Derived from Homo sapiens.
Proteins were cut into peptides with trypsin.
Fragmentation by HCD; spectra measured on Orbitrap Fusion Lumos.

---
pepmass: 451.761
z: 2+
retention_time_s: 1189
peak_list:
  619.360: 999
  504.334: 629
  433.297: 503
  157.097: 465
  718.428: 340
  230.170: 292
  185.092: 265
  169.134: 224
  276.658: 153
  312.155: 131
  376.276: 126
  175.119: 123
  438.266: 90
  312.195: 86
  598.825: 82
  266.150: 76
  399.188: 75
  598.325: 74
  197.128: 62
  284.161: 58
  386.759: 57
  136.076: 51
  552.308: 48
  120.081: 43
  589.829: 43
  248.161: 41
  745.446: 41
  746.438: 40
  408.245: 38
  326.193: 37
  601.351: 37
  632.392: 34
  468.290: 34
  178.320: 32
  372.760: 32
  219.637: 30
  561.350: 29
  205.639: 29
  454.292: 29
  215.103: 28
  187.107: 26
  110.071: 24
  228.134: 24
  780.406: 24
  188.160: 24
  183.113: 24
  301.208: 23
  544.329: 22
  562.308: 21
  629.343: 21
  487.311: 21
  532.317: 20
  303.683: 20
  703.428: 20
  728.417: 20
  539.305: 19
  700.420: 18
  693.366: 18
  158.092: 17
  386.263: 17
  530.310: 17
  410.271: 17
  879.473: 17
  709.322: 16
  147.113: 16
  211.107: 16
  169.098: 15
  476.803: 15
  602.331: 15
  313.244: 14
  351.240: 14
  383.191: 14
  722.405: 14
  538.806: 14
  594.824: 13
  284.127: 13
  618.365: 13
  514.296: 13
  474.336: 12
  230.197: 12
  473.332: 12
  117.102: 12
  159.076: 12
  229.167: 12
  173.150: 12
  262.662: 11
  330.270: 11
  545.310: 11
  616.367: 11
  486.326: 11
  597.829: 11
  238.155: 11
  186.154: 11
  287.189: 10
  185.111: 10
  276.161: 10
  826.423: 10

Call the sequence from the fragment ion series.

From precursor m/z 451.761 and charge 2+, the neutral mass comes to 901.507 Da.

y ladder as read from the C-terminus, with water plus a proton (19.018) as the base:
y1 376.276: +357.258 = K(+229.16)
y2 433.297: +57.021 = G
y3 504.334: +71.037 = A
y4 619.360: +115.026 = D
y5 718.428: +99.068 = V
Subtract the last y ion from the whole peptide (MH+): 184.09 = possibly P + S (order not shown)

Reading from the N-terminal end, the b series starts at a proton (1.007):
b2 185.092: +184.085 = possibly P + S (order not shown)
b3 284.161: +99.069 = V
b4 399.188: +115.027 = D
Step from the final b ion to the whole peptide (MH+ - H2O): 485.32 = possibly K(+229.16) + Q (order not shown)

Combined: <184.085>VDAGK[+229.1629]. These steps give only the mass of each gap.

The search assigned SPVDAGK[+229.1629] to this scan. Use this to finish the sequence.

Gap 184.085 -> SP (184.085)
Peptide mass: 901.507 Da (calculated).

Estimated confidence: 0.99
Peak identities:
y4 619.360
y3 504.334
y2 433.297
a2 157.097
y5 718.428
whole tag 230.170
b2 185.092
internal PV-CO 169.134
internal PVD 312.155
y1 376.276
b3-H2O 266.150
b4 399.188
internal PV 197.128
b3 284.161
y6++ 408.245
y4-H2O 601.351
internal VD 215.103
internal VD-CO 187.107
y3-NH3 487.311
y5-H2O 700.420
y4-NH3 602.331
internal PVDA 383.191
y3-H2O 486.326